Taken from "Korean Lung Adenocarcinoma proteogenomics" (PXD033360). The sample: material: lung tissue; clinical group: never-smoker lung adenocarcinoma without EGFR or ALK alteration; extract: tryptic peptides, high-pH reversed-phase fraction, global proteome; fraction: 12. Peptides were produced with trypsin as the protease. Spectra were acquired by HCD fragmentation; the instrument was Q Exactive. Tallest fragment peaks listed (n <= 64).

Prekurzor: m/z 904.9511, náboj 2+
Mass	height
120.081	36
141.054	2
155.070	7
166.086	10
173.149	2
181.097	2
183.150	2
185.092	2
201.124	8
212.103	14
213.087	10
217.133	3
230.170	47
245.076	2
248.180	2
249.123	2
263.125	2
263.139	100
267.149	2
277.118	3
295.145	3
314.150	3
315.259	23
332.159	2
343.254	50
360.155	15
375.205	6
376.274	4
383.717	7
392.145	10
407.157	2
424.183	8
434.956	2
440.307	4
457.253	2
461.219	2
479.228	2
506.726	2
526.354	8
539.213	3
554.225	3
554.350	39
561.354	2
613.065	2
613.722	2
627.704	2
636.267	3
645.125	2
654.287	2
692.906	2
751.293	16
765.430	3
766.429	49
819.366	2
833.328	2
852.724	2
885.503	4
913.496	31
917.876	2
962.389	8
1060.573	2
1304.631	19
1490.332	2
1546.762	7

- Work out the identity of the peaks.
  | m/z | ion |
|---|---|
| 166.09 | y1+ |
| 263.14 | y2+ |
| 343.25 | b1+ |
| 440.31 | b2+ |
| 554.35 | b3+ |
| 766.43 | b5+ |
| 913.50 | b6+ |
| 1060.57 | b7+ |
| 1304.63 | b9+ |
| 1546.76 | b11+ |
| 315.26 | a1+ |
| 526.35 | a3+ |
| 885.50 | a6+ |
| 185.09 | internal-PD-CO |
| 212.10 | internal-PN |
| 213.09 | internal-PD |
| 245.08 | internal-ED |
| 249.12 | internal-FE-CO |
| 267.15 | internal-FF-CO |
| 277.12 | internal-FE |
| 295.15 | internal-FF |
| 360.16 | internal-PDF |
| 392.15 | internal-FED |
| 424.18 | internal-FFE |
| 539.21 | internal-DFFE |
| 636.27 | internal-PDFFE |
| 751.29 | internal-PDFFED |
| 120.08 | Imm-F |
| 230.17 | tag ion |

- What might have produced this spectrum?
  (tmt)-IPNPDFFEDLEPF
ID confidence: 0.99
Could also be: none found

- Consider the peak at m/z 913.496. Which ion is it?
  The signal at m/z 913.496 corresponds to b6+, namely the first 6 residues (IPNPDF), charge 1+.